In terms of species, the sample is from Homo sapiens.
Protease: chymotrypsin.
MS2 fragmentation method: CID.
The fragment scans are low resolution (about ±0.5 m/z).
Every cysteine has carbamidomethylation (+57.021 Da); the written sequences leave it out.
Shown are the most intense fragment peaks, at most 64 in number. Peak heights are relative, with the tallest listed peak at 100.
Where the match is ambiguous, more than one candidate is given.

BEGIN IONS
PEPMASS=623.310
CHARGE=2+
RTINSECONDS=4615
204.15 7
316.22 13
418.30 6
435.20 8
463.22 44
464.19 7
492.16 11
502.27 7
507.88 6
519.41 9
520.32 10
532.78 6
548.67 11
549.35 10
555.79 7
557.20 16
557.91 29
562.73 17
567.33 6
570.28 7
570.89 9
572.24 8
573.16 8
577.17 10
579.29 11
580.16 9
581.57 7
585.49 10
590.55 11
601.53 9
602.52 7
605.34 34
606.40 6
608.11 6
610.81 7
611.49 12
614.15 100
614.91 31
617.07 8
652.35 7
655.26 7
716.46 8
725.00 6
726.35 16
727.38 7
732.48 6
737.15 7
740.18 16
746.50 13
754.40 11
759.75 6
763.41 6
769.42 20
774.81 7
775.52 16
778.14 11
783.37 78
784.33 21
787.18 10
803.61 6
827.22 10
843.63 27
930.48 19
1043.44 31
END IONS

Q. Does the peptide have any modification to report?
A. No, nothing to report.

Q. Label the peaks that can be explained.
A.
418.30 y4
572.24 y6 +PG
726.35 y8 +PG
783.37 y9 +G
930.48 y10 +F
316.22 b3 +SVE
463.22 b4 +F
520.32 b5 +G
502.27 b5-H2O
435.20 a4
492.16 a5
614.15 parent-H2O^2+
464.19 b4 M+1
727.38 y8 M+1
784.33 y9 M+1

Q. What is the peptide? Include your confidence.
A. SVEFGPGPGTGQL, probability 99%

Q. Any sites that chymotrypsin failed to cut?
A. Missed after F4; count 1.

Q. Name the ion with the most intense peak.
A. At m/z 614.15: parent-H2O^2+, corresponding to the whole peptide after loss of water.